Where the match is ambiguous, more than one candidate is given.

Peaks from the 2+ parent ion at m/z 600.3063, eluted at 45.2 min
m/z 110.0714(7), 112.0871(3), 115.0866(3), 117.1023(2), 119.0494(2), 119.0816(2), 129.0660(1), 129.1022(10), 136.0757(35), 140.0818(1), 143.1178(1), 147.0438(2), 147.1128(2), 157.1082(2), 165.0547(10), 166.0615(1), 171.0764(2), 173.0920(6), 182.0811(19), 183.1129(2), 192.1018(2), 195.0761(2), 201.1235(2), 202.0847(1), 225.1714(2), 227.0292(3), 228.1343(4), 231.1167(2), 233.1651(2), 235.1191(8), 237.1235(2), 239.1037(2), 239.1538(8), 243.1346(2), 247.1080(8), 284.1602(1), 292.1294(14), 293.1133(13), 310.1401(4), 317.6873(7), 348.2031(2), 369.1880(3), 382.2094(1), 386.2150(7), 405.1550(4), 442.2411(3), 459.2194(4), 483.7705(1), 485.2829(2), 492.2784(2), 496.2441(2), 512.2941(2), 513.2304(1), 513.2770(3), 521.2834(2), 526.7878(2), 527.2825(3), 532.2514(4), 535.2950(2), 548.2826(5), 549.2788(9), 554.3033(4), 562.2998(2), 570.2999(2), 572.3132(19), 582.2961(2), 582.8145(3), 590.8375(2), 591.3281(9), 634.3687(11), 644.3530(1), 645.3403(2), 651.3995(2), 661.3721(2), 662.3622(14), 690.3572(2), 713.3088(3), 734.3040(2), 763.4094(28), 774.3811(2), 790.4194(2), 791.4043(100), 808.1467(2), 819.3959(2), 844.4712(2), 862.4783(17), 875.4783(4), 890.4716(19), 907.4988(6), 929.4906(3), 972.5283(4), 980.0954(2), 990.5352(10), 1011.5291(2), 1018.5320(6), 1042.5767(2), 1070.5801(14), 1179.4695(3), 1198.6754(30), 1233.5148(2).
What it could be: {"TQRYLEVQY": "99%"}
Molecular formula: C54H82N14O17
Precursor error: -0.2 ppm
Matched intensity: 53%
Bonds covered: 6 of 8
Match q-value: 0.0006
From protein: Cell adhesion molecule 1 (CADM1, Q9BY67)
Protein positions: 233-241
Neutral mass: 1198.598 Da
What each peak is:
mz,ion
791.4043,b(6)
136.0757,imm(Y)
763.4094,a(6)
182.0811,y(1)
890.4716,b(7)
862.4783,a(7)
662.3622,b(5)
292.1294,y(2)-H2O
293.1133,y(2)-NH3
634.3687,a(5)
990.5352,a(8)
549.2788,b(4)
386.2150,b(3)
1018.5320,b(8)
310.1401,y(2)
532.2514,b(4)-NH3
369.1880,b(3)-NH3
112.0871,imm(R-NH3)
562.2998,internal-RYLE
774.3811,b(6)-NH3
645.3403,b(5)-NH3
521.2834,a(4)
644.3530,b(5)-H2O

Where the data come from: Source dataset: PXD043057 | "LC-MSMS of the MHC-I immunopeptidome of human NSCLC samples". In terms of species, the sample is from Homo sapiens. Sample conditions: material: lung tumor tissue; clinical group: non-small cell lung carcinoma; extract: MHC class I immunoprecipitation (W6/32), eluted peptides. Note that the peptides were measured with no protease digestion. The experiment used orbitrap as its mass spectrometer.